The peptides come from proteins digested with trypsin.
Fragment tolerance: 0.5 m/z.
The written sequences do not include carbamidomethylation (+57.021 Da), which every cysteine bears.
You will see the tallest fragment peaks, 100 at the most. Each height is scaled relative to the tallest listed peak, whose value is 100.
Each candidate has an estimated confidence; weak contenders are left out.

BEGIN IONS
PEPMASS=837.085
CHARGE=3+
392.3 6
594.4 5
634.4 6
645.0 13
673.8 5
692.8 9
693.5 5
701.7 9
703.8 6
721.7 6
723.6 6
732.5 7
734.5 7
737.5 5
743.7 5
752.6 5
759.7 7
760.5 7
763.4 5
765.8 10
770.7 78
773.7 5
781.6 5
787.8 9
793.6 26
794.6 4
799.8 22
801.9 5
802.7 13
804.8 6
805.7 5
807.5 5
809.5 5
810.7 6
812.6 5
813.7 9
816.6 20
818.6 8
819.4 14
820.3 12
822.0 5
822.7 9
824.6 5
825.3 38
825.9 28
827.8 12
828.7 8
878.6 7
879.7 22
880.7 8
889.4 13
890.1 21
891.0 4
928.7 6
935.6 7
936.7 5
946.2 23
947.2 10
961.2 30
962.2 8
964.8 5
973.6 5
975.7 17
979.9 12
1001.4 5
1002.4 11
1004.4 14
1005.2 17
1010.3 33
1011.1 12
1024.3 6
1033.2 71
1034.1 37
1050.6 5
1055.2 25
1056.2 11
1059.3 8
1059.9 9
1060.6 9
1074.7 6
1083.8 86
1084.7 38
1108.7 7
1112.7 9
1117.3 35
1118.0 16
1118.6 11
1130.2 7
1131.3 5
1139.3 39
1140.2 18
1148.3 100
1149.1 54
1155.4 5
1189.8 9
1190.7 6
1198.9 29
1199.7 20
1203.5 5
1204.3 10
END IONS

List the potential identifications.
ITETGSYDQLITHDGPFAQFLR, very high, 99%

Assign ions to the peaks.
634.4 y5+, 878.6 y7+, 935.6 y8+, 1050.6 y9+, 645.0 y11++, 701.7 y12++, 822.0 y14++, 879.7 y15++, 961.2 y16++, 1004.4 y17++, 1033.2 y18++, 1083.8 y19++, 1148.3 y20++, 1198.9 y21++, 1108.7 b10+, 787.8 b14++, 816.6 b15++

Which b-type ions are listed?
b10, b14 and b15.

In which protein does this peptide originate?
ABC-type glutathione-S-conjugate transporter (A0A8W8KKZ6), residues 870 to 891; it is shared, with other genes numbering 2.

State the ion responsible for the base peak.
m/z 1148.3 corresponds to y20++, i.e. the last 20 residues (ETGSYDQLITHDGPFAQFLR), charge 2+.